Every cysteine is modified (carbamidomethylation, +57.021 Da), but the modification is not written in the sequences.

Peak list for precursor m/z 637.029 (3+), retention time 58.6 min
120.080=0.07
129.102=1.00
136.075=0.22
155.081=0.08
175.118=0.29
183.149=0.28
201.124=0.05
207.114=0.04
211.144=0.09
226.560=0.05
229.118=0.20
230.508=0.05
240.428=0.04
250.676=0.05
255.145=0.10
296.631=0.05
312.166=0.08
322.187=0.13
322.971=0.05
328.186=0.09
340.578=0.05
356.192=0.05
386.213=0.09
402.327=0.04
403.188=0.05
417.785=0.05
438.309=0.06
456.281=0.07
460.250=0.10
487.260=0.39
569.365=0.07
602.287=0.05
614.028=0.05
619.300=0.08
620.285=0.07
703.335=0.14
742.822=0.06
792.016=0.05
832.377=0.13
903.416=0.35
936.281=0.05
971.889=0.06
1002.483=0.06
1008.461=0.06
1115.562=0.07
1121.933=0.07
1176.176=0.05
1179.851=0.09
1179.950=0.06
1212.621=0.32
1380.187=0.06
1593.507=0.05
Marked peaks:
  487.260 y4
  903.416 y8
  1212.621 y11
  175.118 y1
  703.335 y6
  832.377 y7
  386.213 y3
  211.144 b2-NH3
  328.186 internal VEV
  569.365 b5
  1115.562 y10
  456.281 b4
  438.309 internal VIKP
  1002.483 y9
  602.287 y5
Possible sequences:
  KVEVIKPLVAETDTPNR	secure
Modifications: none; Monoisotopic mass: 1908.0680 Da; Share of listed intensity explained: 38%; Bond coverage: 12 of 16; Source protein: 3-hydroxy-3-methylglutaryl-coenzyme A reductase (HMGCR, P04035); Location: 396-412

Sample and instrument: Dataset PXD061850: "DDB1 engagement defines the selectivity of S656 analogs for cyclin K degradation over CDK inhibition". The sample was obtained from Homo sapiens. Recorded for this sample: strain: OCI-AML5; material: cells. Protein digestion was performed with trypsin. Fragmentation was carried out by HCD, with Q Exactive HF as the instrument.